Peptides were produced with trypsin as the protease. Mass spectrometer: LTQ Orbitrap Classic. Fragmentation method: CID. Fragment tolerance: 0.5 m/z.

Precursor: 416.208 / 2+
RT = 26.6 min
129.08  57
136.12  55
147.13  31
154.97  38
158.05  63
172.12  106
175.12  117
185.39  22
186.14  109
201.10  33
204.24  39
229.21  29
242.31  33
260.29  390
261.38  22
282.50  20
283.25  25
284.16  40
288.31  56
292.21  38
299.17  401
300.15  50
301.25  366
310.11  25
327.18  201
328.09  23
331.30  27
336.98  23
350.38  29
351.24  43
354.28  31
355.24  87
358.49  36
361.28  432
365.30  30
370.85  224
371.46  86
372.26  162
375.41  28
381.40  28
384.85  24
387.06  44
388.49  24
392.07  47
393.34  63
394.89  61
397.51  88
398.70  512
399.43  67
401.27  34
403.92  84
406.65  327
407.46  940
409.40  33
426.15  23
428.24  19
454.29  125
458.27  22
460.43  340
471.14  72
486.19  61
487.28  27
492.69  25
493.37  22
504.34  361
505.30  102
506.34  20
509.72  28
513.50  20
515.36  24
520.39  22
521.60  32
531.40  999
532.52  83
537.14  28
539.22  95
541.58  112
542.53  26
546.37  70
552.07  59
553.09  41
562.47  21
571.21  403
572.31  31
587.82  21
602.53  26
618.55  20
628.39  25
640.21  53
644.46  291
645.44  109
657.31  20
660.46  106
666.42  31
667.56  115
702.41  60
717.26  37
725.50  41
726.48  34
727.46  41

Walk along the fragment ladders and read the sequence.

The precursor sits at m/z 416.208 with charge 2+, so the neutral mass is 830.401 Da.

We read the y series from the C-terminus, starting from water plus a proton (19.018):
y1 175.12: +156.10 = R
y2 361.28: +186.16 = W
y3 460.43: +99.15 = V
y4 531.40: +70.97 = A
y5 660.46: +129.06 = E
Final y -> MH+: 170.95 = perhaps G + N (order unknown)

b series, N-terminal end first, starting from the mass of a proton (1.007):
b2 172.12: +171.11 = perhaps G + N (order unknown)
b3 301.25: +129.13 = E
b4 372.26: +71.01 = A
b6 657.31: +285.05 = perhaps E + R, or V + W (order unknown)
From the last b ion to the whole peptide (MH+, less water): 156.09 = R

From these steps alone: <gap 171.11>EAVWR.

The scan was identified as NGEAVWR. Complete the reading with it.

The gap of 171.11 is NG, calculated 171.064.
Calculated mass 830.404 Da; observed 830.401 Da.

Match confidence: 0.99
Peak identities:
b2: 172.12
y1: 175.12
b3-H2O: 283.25
b3-NH3: 284.16
b3: 301.25
b4-H2O: 354.28
b4-NH3: 355.24
y2: 361.28
b4: 372.26
precursor-H2O²⁺: 407.46
b5-NH3: 454.29
y3: 460.43
y4: 531.40
y4 13C: 532.52
b6: 657.31
y5: 660.46